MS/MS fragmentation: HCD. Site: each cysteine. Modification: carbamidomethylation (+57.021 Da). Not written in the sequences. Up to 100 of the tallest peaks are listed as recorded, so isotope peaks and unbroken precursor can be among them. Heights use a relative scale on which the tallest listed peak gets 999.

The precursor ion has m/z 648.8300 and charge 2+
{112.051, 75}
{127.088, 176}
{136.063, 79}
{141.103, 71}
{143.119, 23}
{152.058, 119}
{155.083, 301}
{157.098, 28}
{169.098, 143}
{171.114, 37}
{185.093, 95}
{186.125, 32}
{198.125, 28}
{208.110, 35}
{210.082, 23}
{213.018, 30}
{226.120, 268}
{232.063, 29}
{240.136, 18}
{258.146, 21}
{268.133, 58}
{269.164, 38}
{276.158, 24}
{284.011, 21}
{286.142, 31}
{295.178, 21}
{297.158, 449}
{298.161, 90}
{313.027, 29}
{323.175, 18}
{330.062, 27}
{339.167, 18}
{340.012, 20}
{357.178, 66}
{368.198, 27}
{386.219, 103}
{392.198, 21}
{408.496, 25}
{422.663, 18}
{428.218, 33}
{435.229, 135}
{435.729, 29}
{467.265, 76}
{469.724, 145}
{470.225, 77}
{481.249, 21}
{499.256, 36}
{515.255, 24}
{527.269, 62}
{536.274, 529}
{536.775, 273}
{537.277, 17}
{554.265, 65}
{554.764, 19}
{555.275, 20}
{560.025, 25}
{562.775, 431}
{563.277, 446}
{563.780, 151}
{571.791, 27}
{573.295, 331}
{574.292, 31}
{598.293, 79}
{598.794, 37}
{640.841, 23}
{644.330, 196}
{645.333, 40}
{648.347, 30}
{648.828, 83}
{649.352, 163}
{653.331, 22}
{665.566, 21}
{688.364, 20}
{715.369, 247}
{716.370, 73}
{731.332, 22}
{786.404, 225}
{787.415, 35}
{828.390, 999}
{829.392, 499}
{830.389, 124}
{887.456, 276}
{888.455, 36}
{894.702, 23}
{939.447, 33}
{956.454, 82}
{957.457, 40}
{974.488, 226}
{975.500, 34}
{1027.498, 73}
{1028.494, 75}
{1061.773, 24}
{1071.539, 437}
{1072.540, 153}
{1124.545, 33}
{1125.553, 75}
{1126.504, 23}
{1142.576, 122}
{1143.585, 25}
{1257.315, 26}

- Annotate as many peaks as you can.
  127.09 a2; 141.10 internal-PA-CO; 155.08 b2; 157.10 internal-PS-CO; 169.10 internal-PA; 185.09 internal-PS; 198.13 a3; 208.11 b3-H2O; 226.12 b3; 240.14 internal-AAP; 258.15 y2-H2O; 268.13 internal-PST-H2O; 276.16 y2; 286.14 internal-PST; 295.18 a4; 323.18 b4; 357.18 internal-APST; 392.20 b5-H2O; 428.22 internal-PSTAA; 435.23 y9-H2O++; 435.73 y9-H2O++ isotope; 499.26 internal-PSTAAA; 527.27 y11-H2O++; 536.27 y11++; 536.78 y11++ isotope; 537.28 y11++ 2nd isotope; 563.28 y12-NH3++; 563.78 y12-NH3++ isotope; 571.79 y12++; 573.30 y5; 644.33 y6; 645.33 y6 isotope; 648.83 precursor++; 653.33 b8; 715.37 y7; 716.37 y7 isotope; 786.40 y8; 887.46 y9; 888.46 y9 isotope; 974.49 y10; 1071.54 y11; 1072.54 y11 isotope; 1125.55 y12-NH3; 1142.58 y12; 1143.59 y12 isotope

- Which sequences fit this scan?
  1. GPAPSTAAAPAEEK - 0.99

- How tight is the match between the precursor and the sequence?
  Since the calculated m/z is 648.8251, the error works out to +7.5 ppm.

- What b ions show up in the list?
  b2, b3, b4 and b8.